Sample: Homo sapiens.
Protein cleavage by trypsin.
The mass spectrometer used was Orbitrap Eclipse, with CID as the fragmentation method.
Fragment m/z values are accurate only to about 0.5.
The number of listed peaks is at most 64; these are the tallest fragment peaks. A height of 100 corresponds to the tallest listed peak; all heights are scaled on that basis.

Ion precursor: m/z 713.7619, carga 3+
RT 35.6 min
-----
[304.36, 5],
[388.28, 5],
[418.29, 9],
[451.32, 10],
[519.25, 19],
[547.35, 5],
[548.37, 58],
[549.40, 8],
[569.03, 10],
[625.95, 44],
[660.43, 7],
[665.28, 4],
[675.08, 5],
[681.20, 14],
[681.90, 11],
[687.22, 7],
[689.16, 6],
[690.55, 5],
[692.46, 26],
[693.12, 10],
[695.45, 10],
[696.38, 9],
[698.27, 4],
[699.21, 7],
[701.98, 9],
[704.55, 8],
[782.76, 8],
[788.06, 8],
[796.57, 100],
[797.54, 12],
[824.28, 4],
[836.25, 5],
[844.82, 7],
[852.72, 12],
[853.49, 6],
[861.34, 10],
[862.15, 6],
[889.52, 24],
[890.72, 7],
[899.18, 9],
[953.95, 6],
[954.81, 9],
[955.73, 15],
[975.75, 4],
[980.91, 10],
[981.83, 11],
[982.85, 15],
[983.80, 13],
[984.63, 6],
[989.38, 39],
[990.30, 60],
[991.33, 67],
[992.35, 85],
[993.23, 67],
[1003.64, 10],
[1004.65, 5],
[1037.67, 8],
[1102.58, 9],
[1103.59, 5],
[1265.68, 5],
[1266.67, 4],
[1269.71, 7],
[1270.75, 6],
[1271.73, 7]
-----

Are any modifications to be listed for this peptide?
Yes, the peptide has a TMTpro tag on the N-terminus, a TMTpro tag on K9 and a TMTpro tag on K11.

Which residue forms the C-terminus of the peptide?
Lysine, symbol K.

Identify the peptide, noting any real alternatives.
[TMTpro]-IQNNDNVGK[TMTpro]PK[TMTpro], probability 0.99

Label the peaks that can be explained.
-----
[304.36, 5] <unknown>,
[388.28, 5] <unknown>,
[418.29, 9] <b1>,
[451.32, 10] <y1>,
[519.25, 19] <unknown>,
[547.35, 5] <unknown>,
[548.37, 58] <y2>,
[549.40, 8] <y2 iso1>,
[569.03, 10] <y5^2>,
[625.95, 44] <y6^2>,
[660.43, 7] <b3>,
[665.28, 4] <unknown>,
[675.08, 5] <unknown>,
[681.20, 14] <unknown>,
[681.90, 11] <unknown>,
[687.22, 7] <unknown>,
[689.16, 6] <unknown>,
[690.55, 5] <unknown>,
[692.46, 26] <unknown>,
[693.12, 10] <unknown>,
[695.45, 10] <unknown>,
[696.38, 9] <unknown>,
[698.27, 4] <unknown>,
[699.21, 7] <unknown>,
[701.98, 9] <unknown>,
[704.55, 8] <unknown>,
[782.76, 8] <unknown>,
[788.06, 8] <unknown>,
[796.57, 100] <b9^2>,
[797.54, 12] <unknown>,
[824.28, 4] <unknown>,
[836.25, 5] <unknown>,
[844.82, 7] <unknown>,
[852.72, 12] <y10-18^2>,
[853.49, 6] <unknown>,
[861.34, 10] <y10^2>,
[862.15, 6] <unknown>,
[889.52, 24] <b5>,
[890.72, 7] <unknown>,
[899.18, 9] <unknown>,
[953.95, 6] <unknown>,
[954.81, 9] <unknown>,
[955.73, 15] <unknown>,
[975.75, 4] <unknown>,
[980.91, 10] <unknown>,
[981.83, 11] <unknown>,
[982.85, 15] <unknown>,
[983.80, 13] <unknown>,
[984.63, 6] <unknown>,
[989.38, 39] <unknown>,
[990.30, 60] <unknown>,
[991.33, 67] <unknown>,
[992.35, 85] <unknown>,
[993.23, 67] <unknown>,
[1003.64, 10] <b6>,
[1004.65, 5] <b6 iso1>,
[1037.67, 8] <y4>,
[1102.58, 9] <b7>,
[1103.59, 5] <b7 iso1>,
[1265.68, 5] <unknown>,
[1266.67, 4] <unknown>,
[1269.71, 7] <unknown>,
[1270.75, 6] <unknown>,
[1271.73, 7] <unknown>
-----